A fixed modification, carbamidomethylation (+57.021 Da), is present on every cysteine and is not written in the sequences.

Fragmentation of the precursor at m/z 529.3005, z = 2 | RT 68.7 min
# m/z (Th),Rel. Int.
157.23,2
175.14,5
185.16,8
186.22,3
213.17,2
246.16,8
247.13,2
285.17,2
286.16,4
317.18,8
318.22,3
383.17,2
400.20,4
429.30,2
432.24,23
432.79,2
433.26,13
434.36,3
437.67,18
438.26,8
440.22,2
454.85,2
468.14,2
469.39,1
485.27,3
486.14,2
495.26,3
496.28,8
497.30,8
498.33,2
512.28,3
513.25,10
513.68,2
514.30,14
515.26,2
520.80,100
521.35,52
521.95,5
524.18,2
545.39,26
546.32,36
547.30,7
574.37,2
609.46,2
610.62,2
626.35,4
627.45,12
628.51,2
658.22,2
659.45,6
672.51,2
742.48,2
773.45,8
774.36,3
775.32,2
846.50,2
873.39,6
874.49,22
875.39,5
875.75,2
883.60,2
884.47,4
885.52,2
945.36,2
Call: LATNLLDAAR - 0.99
Mods: none
Elemental formula: C45H80N14O15
Precursor error: -6.0 ppm
Intensity explained: 28%
Bonds covered: 8 of 9
Protein: AP-2 complex subunit alpha (AB1Y20_018415, A0AB34JRK4)
Neutral mass: 1056.586 Da
Order taken from the database: L1-A2
Identified fragments:
y5	545.39
y4	432.24
y8 2+	437.67
b5	513.25
b2	185.16
y2	246.16
b5-NH3	496.28
y3	317.18
y8	873.39
y1	175.14
b4	400.20
b6	626.35
b3	286.16
a5	485.27
b5-H2O	495.26
b6-NH3	609.46
b4-NH3	383.17

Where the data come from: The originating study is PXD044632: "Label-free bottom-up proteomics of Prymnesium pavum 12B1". The sample derives from Prymnesium parvum. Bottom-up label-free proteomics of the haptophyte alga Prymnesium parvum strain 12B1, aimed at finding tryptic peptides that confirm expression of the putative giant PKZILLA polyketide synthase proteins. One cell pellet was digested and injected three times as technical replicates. Sample conditions: strain: 12B1; material: lyophilized cell pellet; extract: tryptic peptides (urea/SDS lysate). Digested with trypsin. The peptide ions were fragmented by CID; the mass spectrometer was Orbitrap Fusion. The fragment scans are low resolution (about ±0.5 m/z).